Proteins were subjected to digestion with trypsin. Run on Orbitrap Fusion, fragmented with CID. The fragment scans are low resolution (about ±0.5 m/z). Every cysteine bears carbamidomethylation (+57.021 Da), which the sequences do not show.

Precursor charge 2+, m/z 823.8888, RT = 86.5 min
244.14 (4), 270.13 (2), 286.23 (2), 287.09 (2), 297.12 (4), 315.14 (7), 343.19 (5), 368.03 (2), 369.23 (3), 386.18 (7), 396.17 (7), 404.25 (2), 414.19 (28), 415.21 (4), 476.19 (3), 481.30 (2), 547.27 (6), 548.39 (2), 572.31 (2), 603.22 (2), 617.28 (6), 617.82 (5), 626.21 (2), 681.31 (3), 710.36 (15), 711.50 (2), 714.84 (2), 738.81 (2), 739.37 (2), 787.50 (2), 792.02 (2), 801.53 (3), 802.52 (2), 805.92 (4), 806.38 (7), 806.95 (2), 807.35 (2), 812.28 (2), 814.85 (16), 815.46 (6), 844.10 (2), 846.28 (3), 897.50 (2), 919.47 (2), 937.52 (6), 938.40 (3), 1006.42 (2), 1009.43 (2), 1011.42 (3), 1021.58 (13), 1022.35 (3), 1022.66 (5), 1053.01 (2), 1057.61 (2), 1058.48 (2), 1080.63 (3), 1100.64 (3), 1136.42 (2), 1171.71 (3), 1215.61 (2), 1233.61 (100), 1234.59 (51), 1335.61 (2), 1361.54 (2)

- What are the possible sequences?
  VADGAPDPTIYAWDR [confident, 99%]

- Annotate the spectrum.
  m/z 1233.61: y10
m/z 1234.59: y10 isotope
m/z 414.19: b5
m/z 814.85: parent-H2O^2
m/z 710.36: y5
m/z 1021.58: y8
m/z 315.14: a4
m/z 386.18: a5
m/z 396.17: b5-H2O
m/z 617.28: y10^2
m/z 937.52: b10
m/z 547.27: y4
m/z 343.19: b4
m/z 415.21: b5 isotope
m/z 476.19: y3
m/z 938.40: b10 isotope
m/z 1100.64: b11
m/z 681.31: y12^2
m/z 1171.71: b12
m/z 626.21: b7
m/z 711.50: y5 isotope
m/z 919.47: b10-H2O
m/z 286.23: b3
m/z 1215.61: y10-H2O
m/z 548.39: y4 isotope

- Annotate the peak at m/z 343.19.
  m/z 343.19 represents b4, namely the first 4 residues (VADG), charge 1+.

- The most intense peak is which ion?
  For m/z 1233.61, the assignment is y10: the last 10 residues (PDPTIYAWDR), charge 1+.

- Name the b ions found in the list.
  b3, b4, b5, b7, b10, b11 and b12.

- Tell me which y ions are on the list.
  y3, y4, y5, y8, y10 and y12.